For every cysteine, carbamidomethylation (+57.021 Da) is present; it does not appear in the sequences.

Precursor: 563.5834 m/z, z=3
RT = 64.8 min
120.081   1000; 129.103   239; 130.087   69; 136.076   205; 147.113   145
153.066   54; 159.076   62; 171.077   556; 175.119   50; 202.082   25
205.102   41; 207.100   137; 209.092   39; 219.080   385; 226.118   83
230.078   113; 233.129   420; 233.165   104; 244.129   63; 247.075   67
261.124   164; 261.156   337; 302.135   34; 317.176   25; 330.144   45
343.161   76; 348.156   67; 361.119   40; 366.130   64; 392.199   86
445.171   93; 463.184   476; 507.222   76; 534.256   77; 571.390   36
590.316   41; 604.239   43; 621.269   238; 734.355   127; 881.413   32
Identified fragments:
120.081 → imm. F
129.103 → y1-H2O
130.087 → y1-NH3
136.076 → imm. Y
147.113 → y1
202.082 → int. ND-CO
219.080 → a2
230.078 → int. ND
233.129 → int. PY-CO
244.129 → y2-NH3
247.075 → b2
261.124 → int. PY
261.156 → y2
302.135 → y5-H2O²⁺
330.144 → int. PYS-H2O
343.161 → int. IND
348.156 → int. PYS
361.119 → int. NDM
366.130 → int. YSD
392.199 → y3
463.184 → int. PYSD
507.222 → y4
604.239 → y5-NH3
621.269 → y5
734.355 → y6
881.413 → y7
Candidate: DMPYSDVFINDMNK [confident, 99%]
Mods: none | Chemical formula: C73H109N17O25S2 | Precursor mass error: +3.7 ppm | Explained intensity: 77% | Cleavages seen: 8 of 13 | Measured neutral mass: 1687.728 Da

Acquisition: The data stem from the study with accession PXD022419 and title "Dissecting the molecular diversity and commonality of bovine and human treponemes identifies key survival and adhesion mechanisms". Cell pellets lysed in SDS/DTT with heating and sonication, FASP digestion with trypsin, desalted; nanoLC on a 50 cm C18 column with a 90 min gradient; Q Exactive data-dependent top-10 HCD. Protease: trypsin. Acquisition instrument: Q Exactive.